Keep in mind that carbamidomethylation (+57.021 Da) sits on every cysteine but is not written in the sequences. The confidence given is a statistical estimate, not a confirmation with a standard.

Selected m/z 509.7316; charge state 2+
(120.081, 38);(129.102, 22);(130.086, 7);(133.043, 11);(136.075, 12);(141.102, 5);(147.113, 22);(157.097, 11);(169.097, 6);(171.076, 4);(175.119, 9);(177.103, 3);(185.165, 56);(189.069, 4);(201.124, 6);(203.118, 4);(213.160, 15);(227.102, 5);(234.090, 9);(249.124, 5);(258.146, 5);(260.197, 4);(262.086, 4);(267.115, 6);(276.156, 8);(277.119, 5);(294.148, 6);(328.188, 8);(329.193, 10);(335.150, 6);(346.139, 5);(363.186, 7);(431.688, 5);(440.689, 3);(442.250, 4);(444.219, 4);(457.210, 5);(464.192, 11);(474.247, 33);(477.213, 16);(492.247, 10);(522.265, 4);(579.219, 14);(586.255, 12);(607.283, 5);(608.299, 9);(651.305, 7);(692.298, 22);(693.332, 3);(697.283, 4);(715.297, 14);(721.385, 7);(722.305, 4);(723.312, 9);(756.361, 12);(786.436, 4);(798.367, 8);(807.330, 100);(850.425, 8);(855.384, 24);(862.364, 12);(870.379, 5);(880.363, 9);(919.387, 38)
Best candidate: VGFEEYM[Oxidation]K
Conf.: 99%
Modified residues: oxidation on M7; Chemical formula: C46H67N9O15S; Monoisotopic mass: 1017.4477 Da; Share of listed intensity explained: 32%; Bond coverage: 7 of 7; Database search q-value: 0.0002; Precursor neutral mass: 1017.449 Da; Stretches of unproven order: none
Peak labels: 120.08 F immonium | 129.10 a(2) | 130.09 y(1)-17 | 136.08 Y immonium | 147.11 y(1) | 157.10 b(2) | 277.12 y(2)-17 | 294.15 y(2) | 431.69 y(6)(2+) | 457.21 y(3) | 586.26 y(4) | 697.28 y(5)-18 | 715.30 y(5) | 798.37 y(6)-64 | 855.38 y(7)-64 | 862.36 y(6) | 919.39 y(7)
Likely co-fragmented peptide: VIDIDECR [z=2] - 175.12 y(1) | 213.16 b(2) | 328.19 b(3) | 335.15 y(2) | 464.19 y(3) | 579.22 y(4) | 692.30 y(5) | 807.33 y(6)

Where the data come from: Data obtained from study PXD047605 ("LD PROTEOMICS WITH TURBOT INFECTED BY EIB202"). The material is from Scophthalmus maximus. The digest was prepared with trypsin. These are HCD spectra acquired on Q Exactive HF.